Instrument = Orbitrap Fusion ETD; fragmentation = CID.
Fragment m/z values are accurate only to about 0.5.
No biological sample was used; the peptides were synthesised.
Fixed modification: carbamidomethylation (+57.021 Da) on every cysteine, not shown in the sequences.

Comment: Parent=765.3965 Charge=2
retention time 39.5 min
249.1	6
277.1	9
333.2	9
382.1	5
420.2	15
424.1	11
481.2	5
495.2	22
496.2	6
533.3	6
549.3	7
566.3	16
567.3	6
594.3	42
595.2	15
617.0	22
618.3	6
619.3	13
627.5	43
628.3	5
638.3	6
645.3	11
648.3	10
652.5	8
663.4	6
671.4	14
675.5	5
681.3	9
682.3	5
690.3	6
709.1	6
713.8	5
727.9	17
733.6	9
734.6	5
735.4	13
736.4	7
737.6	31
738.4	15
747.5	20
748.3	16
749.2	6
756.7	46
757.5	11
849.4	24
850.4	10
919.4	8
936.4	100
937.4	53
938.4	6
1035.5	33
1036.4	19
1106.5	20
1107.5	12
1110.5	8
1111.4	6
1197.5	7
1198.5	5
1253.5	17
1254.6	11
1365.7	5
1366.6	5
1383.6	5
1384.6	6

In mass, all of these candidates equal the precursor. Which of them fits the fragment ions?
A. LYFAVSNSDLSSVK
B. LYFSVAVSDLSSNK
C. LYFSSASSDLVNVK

A, sequence LYFAVSNSDLSSVK.

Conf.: 99%
Marked peaks: 249.1: a2, 277.1: b2, 333.2: y3, 420.2: y4, 424.1: b3, 495.2: b4, 496.2: b4 isotope, 533.3: y5, 566.3: a5, 594.3: b5, 595.2: b5 isotope, 618.3: y12-H2O^2+, 627.5: y12^2+, 648.3: y6, 663.4: b6-H2O, 681.3: b6, 682.3: b6 isotope, 735.4: y7, 736.4: y7 isotope, 756.7: parent-H2O^2+, 849.4: y8, 850.4: y8 isotope, 919.4: y9-NH3, 936.4: y9, 937.4: y9 isotope, 1035.5: y10, 1036.4: y10 isotope, 1106.5: y11, 1107.5: y11 isotope, 1110.5: b10, 1111.4: b10 isotope, 1197.5: b11, 1198.5: b11 isotope, 1253.5: y12, 1254.6: y12 isotope, 1365.7: b13-H2O, 1383.6: b13